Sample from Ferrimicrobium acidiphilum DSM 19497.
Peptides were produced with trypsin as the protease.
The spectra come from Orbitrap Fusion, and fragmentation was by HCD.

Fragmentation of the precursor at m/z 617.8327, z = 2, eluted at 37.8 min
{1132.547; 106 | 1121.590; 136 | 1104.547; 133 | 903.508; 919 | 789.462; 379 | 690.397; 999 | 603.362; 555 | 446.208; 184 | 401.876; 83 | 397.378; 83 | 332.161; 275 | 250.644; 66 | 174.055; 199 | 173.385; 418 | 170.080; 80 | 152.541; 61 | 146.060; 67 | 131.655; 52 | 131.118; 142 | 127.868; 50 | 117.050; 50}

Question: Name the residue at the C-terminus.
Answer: Arginine (R)

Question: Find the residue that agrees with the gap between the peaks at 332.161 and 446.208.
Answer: They sit 114.047 apart, and that matches asparagine (N) (residue mass 114.043).

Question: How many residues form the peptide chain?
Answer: Length: 10 residues.

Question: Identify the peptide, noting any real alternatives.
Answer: {"LW[+31.9898]NVSPALFR": 0.90}

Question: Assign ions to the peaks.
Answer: 332.16 is b2; 446.21 is b3; 603.36 is y5; 690.40 is y6; 789.46 is y7; 903.51 is y8; 1104.55 is y9-17; 1121.59 is y9

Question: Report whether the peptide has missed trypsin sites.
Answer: None were missed.

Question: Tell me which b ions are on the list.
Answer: b2 and b3.

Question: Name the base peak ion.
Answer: m/z 690.397 = y6; the last 6 residues (SPALFR), charge 1+.